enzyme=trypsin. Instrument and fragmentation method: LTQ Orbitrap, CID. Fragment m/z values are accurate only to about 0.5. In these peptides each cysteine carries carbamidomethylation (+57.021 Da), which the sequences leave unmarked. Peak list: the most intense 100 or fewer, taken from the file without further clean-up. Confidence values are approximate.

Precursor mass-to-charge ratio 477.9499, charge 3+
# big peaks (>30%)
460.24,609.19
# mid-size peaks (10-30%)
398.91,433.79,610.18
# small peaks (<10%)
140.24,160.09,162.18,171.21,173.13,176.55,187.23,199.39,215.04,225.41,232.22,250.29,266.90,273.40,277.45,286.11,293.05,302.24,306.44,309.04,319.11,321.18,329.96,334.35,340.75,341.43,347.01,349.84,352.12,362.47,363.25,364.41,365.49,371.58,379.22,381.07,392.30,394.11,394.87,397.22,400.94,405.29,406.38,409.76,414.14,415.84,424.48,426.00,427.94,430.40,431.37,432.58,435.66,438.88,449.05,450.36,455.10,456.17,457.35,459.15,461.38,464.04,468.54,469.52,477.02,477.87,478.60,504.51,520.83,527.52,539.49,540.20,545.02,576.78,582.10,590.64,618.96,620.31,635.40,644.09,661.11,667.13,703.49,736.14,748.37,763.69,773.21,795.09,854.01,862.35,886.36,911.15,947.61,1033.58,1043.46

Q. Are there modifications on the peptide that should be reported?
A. Nope.

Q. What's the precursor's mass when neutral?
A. Mass (neutral) 1430.828 Da, computed as (m/z − 1.00728) × 3.

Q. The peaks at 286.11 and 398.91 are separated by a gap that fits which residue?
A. The gap amounts to 112.80; the matching residue is leucine or isoleucine (L/I) at residue mass 113.08.

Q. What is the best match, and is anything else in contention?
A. TIAIFINQVREK 95%

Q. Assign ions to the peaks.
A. [(215.04, "b2"), (286.11, "b3"), (398.91, "b4"), (609.19, "y10++"), (886.36, "y7"), (1033.58, "y8")]